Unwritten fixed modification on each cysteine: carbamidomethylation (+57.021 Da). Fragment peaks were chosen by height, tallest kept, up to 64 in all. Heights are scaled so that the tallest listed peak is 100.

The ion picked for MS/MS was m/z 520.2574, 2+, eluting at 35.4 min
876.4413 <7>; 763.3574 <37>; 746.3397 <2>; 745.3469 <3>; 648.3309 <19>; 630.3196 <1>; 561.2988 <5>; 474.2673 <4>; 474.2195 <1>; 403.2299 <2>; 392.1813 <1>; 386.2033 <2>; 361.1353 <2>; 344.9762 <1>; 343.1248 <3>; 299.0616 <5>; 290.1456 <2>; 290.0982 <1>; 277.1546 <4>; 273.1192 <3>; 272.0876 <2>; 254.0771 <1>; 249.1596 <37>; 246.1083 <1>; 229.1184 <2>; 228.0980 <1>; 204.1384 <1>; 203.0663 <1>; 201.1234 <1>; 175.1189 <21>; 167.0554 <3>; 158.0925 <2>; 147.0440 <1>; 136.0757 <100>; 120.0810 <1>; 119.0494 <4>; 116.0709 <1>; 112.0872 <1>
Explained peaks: 136.0757 imm. Y, 763.3574 y7, 249.1596 a2, 175.1189 y1, 648.3309 y6, 876.4413 y8, 561.2988 y5, 277.1546 b2, 474.2673 y4, 745.3469 y7-H2O, 273.1192 y2-NH3, 272.0876 internal DSS-H2O, 229.1184 internal LD, 386.2033 y3-NH3, 361.1353 internal DSSA, 158.0925 y1-NH3, 290.1456 y2, 403.2299 y3, 201.1234 internal LD-CO, 392.1813 b3, 112.0872 imm. R-NH3, 228.0980 internal SSA-H2O, 246.1083 internal SSA, 630.3196 y6-H2O, 203.0663 internal DS, 290.0982 internal DSS
Putative IDs:
* YLDSSALDR	confident, 99%
Modifications: none
Precursor error: +2.0 ppm
Explained intensity: 91%
Bond coverage: 8 of 8
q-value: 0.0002
Species: Synechococcus sp.
Measured neutral mass: 1038.500 Da

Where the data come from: Species of origin: Synechococcus elongatus PCC 7942 = FACHB-805. Sample conditions: strain: PCC 7942; material: isolated thylakoid membranes; genotype: wild type; medium: BG11; treatment: growth light (40 µmol photons m-2 s-1); time: 14 days. Protease: trypsin. The instrument used was Q Exactive.